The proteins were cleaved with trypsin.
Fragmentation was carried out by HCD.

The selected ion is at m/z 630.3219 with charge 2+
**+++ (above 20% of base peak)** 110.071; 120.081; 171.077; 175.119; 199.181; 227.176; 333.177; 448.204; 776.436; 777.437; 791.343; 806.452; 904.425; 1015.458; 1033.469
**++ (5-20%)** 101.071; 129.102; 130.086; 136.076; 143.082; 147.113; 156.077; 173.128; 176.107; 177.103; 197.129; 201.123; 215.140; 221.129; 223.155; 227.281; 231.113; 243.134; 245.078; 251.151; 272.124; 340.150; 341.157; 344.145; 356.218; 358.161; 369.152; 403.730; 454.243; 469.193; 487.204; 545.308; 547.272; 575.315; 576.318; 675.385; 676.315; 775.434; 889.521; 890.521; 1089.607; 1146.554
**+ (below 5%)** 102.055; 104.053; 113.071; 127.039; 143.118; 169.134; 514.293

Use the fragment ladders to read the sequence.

Precursor at m/z 630.3219 and 2+, hence neutral mass 1258.629 Da.

In the y series, reading runs from the C-terminus and begins at water plus a proton (19.018):
y1 147.113: +128.095 = K
y? 333.177: +186.064 = a gap that could be W, or A + D, or E + G
y? 448.204: +115.027 = D
y? 547.272: +99.068 = V
y? 676.315: +129.043 = E
y? 791.343: +115.028 = D
y? 904.425: +113.082 = L/I
y? 1033.469: +129.044 = E
y? 1146.554: +113.085 = L/I
Subtracting the last y ion from MH+: 113.08 = L/I

Reading from the N-terminal end, the b series starts at a proton (1.007):
b2 227.176: +226.169 = a gap consistent with L/I + L/I
b3 356.218: +129.042 = E

These singly charged ions give only part of the sequence: LLELDEVD(186.064 Da)K. Read L as L or I.

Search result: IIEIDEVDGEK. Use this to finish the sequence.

The gap of 186.064 is GE, calculated 186.064.
Whole peptide: calculated 1258.629 Da, measured 1258.629.

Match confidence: 99%
Matched peaks:
* 147.113 = y1+
* 333.177 = y3+
* 448.204 = y4+
* 547.272 = y5+
* 676.315 = y6+
* 791.343 = y7+
* 904.425 = y8+
* 1033.469 = y9+
* 1146.554 = y10+
* 227.176 = b2+
* 356.218 = b3+
* 129.102 = y1-H2O+
* 130.086 = y1-NH3+
* 1015.458 = y9-H2O+
* 199.181 = a2+
* 215.140 = internal IE-CO
* 243.134 = internal IE
* 245.078 = internal DE
* 272.124 = internal VDG
* 340.150 = internal EID-H2O
* 344.145 = internal DEV
* 358.161 = internal EID
* 487.204 = internal EIDE
* 102.055 = Imm-E